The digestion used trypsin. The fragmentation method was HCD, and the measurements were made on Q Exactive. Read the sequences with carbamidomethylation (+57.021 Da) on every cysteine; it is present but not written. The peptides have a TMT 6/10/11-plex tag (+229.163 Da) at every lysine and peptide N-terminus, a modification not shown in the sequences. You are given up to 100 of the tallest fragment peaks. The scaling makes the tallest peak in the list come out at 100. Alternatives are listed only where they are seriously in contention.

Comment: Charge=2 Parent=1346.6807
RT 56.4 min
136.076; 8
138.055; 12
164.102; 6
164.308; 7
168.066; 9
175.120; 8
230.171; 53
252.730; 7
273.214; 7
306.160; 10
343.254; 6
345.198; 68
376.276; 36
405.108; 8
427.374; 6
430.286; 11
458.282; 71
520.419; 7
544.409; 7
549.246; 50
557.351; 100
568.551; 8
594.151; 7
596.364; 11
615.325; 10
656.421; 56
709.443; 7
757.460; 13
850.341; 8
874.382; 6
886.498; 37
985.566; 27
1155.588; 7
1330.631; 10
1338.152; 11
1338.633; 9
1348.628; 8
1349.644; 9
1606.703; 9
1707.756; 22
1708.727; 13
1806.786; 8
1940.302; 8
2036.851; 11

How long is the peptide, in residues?
It has 21 residues.

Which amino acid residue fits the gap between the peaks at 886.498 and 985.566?
Here the gap is 99.068, a match for valine (V) with its residue mass of 99.068.

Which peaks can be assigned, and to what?
* 175.120 = y1
* 306.160 = y2
* 549.246 = y4
* 850.341 = y6
* 1348.628 = y11
* 1606.703 = y13
* 1707.756 = y14
* 345.198 = b1
* 458.282 = b2
* 557.351 = b3
* 656.421 = b4
* 757.460 = b5
* 886.498 = b6
* 985.566 = b7
* 1330.631 = y11-H2O
* 430.286 = a2
* 1338.152 = precursor-NH3^2+
* 230.171 = tag ion

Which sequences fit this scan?
DLVVTEVTEETVNLAWDNEMR (almost certain)

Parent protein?
Tenascin (TNC, P24821), residues 628 to 648.